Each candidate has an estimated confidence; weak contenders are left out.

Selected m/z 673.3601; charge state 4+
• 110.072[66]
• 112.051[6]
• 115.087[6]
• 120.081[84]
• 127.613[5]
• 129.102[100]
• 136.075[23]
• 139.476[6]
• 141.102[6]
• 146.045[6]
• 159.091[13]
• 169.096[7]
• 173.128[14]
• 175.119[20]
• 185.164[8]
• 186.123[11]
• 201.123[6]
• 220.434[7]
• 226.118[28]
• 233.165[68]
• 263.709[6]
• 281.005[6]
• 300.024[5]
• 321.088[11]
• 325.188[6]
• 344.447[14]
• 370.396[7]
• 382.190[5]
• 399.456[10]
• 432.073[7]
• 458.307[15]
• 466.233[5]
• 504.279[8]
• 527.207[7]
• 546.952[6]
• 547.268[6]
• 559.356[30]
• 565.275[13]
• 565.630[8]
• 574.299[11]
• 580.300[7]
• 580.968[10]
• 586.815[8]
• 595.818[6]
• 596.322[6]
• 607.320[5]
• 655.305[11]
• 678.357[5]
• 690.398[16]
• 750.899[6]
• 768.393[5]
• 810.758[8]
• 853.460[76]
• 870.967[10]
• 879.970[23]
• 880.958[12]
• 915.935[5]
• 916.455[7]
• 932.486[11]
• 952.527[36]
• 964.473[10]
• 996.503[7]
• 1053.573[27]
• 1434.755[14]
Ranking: {"FIKDENGKPQVPFHTVYMTGLIR": "99%"}
Mods: none
Precursor error: +2.3 ppm
Intensity explained: 63%
Source protein: Valine--tRNA ligase (valS, Q8XCB3)
Location: 526-548
Measured neutral mass: 2689.411 Da
Order taken from the database: F1-I2, K3-D4, E5-K8, P9-V11, P12-F13, G20-I22
Matched peaks:
• 110.072[66] "H immonium"
• 112.051[6] "unassigned"
• 115.087[6] "unassigned"
• 120.081[84] "F immonium"
• 127.613[5] "unassigned"
• 129.102[100] "unassigned"
• 136.075[23] "Y immonium"
• 139.476[6] "unassigned"
• 141.102[6] "unassigned"
• 146.045[6] "unassigned"
• 159.091[13] "unassigned"
• 169.096[7] "unassigned"
• 173.128[14] "internal-TV-CO"
• 175.119[20] "y1"
• 185.164[8] "unassigned"
• 186.123[11] "b3-H2O²⁺"
• 201.123[6] "internal-TV"
• 220.434[7] "unassigned"
• 226.118[28] "internal-PQ"
• 233.165[68] "a2"
• 263.709[6] "unassigned"
• 281.005[6] "unassigned"
• 300.024[5] "unassigned"
• 321.088[11] "unassigned"
• 325.188[6] "internal-PQV"
• 344.447[14] "unassigned"
• 370.396[7] "unassigned"
• 382.190[5] "internal-PFH"
• 399.456[10] "unassigned"
• 432.073[7] "unassigned"
• 458.307[15] "y4"
• 466.233[5] "unassigned"
• 504.279[8] "b4"
• 527.207[7] "unassigned"
• 546.952[6] "unassigned"
• 547.268[6] "unassigned"
• 559.356[30] "y5"
• 565.275[13] "unassigned"
• 565.630[8] "unassigned"
• 574.299[11] "unassigned"
• 580.300[7] "b15³⁺"
• 580.968[10] "unassigned"
• 586.815[8] "y10-H2O²⁺"
• 595.818[6] "y10²⁺"
• 596.322[6] "y10²⁺ isotope"
• 607.320[5] "unassigned"
• 655.305[11] "unassigned"
• 678.357[5] "unassigned"
• 690.398[16] "y6"
• 750.899[6] "b13²⁺"
• 768.393[5] "unassigned"
• 810.758[8] "y21³⁺"
• 853.460[76] "y7"
• 870.967[10] "y15-H2O²⁺"
• 879.970[23] "y15²⁺"
• 880.958[12] "unassigned"
• 915.935[5] "unassigned"
• 916.455[7] "unassigned"
• 932.486[11] "b8"
• 952.527[36] "y8"
• 964.473[10] "unassigned"
• 996.503[7] "unassigned"
• 1053.573[27] "y9"
• 1434.755[14] "y12"

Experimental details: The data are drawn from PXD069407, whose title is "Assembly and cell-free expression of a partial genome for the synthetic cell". The proteins had been digested by trypsin. MS instrument: Q Exactive.